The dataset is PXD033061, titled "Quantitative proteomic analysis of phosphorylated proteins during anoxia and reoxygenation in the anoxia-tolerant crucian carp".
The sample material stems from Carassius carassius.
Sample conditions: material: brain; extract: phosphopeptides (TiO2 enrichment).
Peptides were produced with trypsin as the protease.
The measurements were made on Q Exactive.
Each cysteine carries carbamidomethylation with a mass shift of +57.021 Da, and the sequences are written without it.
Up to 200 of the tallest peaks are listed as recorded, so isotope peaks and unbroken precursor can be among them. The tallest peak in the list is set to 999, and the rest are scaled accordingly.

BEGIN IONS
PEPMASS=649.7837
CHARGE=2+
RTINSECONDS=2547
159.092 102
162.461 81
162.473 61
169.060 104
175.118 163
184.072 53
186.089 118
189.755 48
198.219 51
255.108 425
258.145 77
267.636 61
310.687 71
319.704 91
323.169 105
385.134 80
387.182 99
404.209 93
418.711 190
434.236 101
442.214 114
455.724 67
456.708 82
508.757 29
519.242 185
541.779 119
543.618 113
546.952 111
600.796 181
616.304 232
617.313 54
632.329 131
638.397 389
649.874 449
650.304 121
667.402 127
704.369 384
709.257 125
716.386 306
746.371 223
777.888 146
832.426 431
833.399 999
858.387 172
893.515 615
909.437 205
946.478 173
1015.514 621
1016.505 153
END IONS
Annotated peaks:
b2-NH3	169.060
b2	186.089
b3-H3PO4	255.108
y2-H2O	258.145
y3-NH3	387.182
y3	404.209
y4	519.242
prec-H3PO4++	600.796
y5	632.329
y6	746.371
y7	833.399
y8	946.478
y9-H3PO4	1015.514
Possible identities:
1) ANS[+79.9663]LSNLDQEK - 99%
Modified residues: phosphorylation on S3; Calculated monoisotopic mass: 1297.5551 Da; Share of listed intensity explained: 37%; Cleavages seen: 7 of 10; Order not fixed by the main ion series: A1-N2, Q9-K11